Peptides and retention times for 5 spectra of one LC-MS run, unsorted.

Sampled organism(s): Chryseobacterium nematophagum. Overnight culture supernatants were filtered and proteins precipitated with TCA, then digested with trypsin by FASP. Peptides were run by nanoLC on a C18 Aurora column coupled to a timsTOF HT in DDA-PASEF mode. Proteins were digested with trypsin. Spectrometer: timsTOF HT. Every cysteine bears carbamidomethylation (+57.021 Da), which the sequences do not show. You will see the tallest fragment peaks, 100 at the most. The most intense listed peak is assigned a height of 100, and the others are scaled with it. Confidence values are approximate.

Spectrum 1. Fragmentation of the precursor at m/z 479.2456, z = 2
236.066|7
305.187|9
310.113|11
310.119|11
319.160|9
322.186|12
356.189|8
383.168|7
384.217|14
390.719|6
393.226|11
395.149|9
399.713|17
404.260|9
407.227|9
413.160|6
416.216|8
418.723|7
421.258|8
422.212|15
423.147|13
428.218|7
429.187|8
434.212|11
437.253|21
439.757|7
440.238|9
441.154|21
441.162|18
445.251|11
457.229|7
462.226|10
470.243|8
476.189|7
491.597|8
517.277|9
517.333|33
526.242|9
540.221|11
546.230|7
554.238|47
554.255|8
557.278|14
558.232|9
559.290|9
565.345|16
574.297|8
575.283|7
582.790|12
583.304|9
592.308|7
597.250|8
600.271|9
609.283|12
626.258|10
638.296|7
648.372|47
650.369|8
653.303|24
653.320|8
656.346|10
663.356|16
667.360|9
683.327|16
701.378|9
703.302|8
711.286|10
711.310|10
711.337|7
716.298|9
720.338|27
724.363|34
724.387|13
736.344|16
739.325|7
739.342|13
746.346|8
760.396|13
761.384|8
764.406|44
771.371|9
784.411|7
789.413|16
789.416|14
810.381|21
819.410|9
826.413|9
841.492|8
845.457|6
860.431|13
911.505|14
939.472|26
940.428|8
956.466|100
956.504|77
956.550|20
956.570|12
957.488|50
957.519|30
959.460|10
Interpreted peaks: [(554.238, "b5"), (648.372, "y6"), (517.333, "y5"), (653.303, "b6"), (441.154, "b4"), (736.344, "b7-H2O"), (384.217, "y7-H2O++"), (423.147, "b4-H2O"), (310.113, "b3"), (526.242, "a5"), (470.243, "prec-H2O++"), (413.160, "a4")]
Top candidate: GDHMLVTGK
Confidence in the match: secure, 99%
Eluted at 19.9 min

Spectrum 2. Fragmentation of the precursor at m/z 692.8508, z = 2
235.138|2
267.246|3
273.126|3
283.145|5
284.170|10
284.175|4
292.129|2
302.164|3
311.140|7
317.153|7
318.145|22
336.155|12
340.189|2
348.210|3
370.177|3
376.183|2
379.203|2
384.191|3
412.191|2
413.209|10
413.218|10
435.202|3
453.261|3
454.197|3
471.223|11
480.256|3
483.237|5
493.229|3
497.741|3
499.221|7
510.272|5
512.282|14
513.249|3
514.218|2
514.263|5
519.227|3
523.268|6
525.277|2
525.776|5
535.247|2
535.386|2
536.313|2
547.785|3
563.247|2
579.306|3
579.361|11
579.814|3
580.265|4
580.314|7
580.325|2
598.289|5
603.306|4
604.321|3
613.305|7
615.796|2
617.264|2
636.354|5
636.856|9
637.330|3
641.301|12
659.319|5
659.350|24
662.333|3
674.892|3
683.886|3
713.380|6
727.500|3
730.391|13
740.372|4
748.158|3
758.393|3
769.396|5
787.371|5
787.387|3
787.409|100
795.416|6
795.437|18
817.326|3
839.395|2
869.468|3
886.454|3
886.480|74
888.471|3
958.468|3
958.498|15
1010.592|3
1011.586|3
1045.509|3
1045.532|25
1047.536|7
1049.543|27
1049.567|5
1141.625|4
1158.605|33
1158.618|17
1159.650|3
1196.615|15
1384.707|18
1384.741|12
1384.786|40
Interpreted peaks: [(787.409, "y7"), (886.480, "y8"), (1049.543, "y9"), (659.350, "y5"), (318.145, "b3-H2O"), (1196.615, "y10"), (512.282, "y4"), (730.391, "y6"), (336.155, "b3"), (471.223, "a4"), (413.218, "y3"), (284.170, "y2"), (311.140, "internal FY"), (499.221, "b4"), (769.396, "y7-H2O"), (598.289, "b5"), (283.145, "internal FY-CO"), (513.249, "internal FVEH"), (869.468, "y8-NH3"), (525.277, "y9++")]
Top candidate: STFYVGAFVEHK
Confidence in the match: secure, 99%
Looks chimeric with: IIISYTDYIKR (2+, m/z 692.90): y4 579.361, y6 795.437, y7 958.498, y8 1045.532, y9 1158.618
Eluted at 38.2 min

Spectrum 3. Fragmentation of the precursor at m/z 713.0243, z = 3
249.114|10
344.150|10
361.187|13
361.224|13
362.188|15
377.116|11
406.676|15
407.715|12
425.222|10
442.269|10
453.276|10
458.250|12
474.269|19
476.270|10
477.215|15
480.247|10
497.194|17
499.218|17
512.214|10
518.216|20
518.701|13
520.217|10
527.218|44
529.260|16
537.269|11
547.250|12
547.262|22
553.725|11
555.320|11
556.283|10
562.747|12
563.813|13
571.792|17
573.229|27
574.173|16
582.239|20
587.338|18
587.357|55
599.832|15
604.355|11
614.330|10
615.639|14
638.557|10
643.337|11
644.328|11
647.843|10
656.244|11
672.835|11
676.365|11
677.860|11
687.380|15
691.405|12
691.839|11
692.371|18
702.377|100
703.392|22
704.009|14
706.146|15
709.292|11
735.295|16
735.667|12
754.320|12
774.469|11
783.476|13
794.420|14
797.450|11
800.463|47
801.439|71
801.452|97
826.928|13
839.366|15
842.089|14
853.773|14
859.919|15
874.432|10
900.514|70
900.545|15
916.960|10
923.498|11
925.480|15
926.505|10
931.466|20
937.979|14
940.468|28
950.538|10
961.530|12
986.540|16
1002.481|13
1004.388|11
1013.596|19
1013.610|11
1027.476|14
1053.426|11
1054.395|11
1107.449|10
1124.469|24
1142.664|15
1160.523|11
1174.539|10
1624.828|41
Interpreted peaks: [(702.377, "y6"), (801.452, "y7"), (900.514, "y8"), (587.357, "y5"), (573.229, "b5-NH3"), (1124.469, "b10"), (474.269, "y4"), (1013.596, "y9"), (925.480, "y17++"), (361.187, "y3"), (1053.426, "b9"), (1107.449, "b10-NH3"), (916.960, "y17-NH3++"), (344.150, "y3-NH3")]
Top candidate: TWTSNYNEGALVVDLIDAR
Confidence in the match: secure, 99%
Eluted at 58.8 min

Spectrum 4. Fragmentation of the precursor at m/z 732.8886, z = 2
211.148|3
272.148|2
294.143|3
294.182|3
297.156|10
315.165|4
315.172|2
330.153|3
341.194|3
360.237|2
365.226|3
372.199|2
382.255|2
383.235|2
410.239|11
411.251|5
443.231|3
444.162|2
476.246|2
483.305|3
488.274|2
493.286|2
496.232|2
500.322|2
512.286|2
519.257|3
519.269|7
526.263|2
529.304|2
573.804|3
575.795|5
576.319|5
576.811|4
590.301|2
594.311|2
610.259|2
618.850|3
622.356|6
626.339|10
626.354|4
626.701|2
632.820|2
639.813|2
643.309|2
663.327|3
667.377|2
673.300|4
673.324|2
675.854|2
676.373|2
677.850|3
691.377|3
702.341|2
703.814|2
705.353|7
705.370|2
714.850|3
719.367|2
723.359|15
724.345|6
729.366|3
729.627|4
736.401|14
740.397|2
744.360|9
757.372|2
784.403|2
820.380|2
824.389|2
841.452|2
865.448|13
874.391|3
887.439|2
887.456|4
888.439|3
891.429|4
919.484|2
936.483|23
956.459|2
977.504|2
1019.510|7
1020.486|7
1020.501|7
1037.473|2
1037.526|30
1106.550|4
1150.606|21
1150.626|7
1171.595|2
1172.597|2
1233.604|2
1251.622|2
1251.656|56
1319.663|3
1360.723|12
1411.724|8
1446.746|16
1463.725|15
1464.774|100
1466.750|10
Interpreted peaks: [(1464.774, "prec"), (1251.656, "y11"), (1037.526, "y9"), (936.483, "y8"), (1150.606, "y10"), (736.401, "y6"), (865.448, "y7"), (410.239, "b4-H2O"), (626.339, "y11++"), (297.156, "b3-H2O"), (519.269, "y9++"), (1019.510, "y9-H2O"), (1020.501, "y9-NH3"), (622.356, "y5"), (315.165, "b3"), (294.182, "y2"), (729.366, "b7"), (719.367, "y6-NH3"), (1172.597, "b11 M+1"), (675.854, "y12++"), (1171.595, "b11"), (476.246, "y4-H2O"), (529.304, "b5")]
Top candidate: NVTITAENKEAFK
Confidence in the match: secure, 99%
Eluted at 25.6 min

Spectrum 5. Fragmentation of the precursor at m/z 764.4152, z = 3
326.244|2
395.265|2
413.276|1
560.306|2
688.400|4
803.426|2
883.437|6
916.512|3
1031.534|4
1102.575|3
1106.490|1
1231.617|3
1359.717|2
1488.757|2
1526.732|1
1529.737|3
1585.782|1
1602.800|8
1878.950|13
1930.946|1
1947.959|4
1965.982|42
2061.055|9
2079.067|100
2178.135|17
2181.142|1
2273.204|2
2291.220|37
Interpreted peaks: [(2079.067, "y18"), (1965.982, "y17"), (2291.220, "prec"), (2178.135, "y19"), (1878.950, "y16"), (2061.055, "y18-H2O"), (1602.800, "y14"), (883.437, "y15++"), (1031.534, "y9"), (1947.959, "y17-H2O"), (688.400, "y6"), (1102.575, "y10"), (916.512, "y8"), (1231.617, "y11"), (1359.717, "y12"), (1488.757, "y13"), (803.426, "y7"), (326.244, "b3"), (560.306, "y5"), (395.265, "b4-H2O"), (413.276, "b4")]
Top candidate: IVLSLYNEKEADLDKNIGEK
Confidence in the match: secure, 99%
Eluted at 37.5 min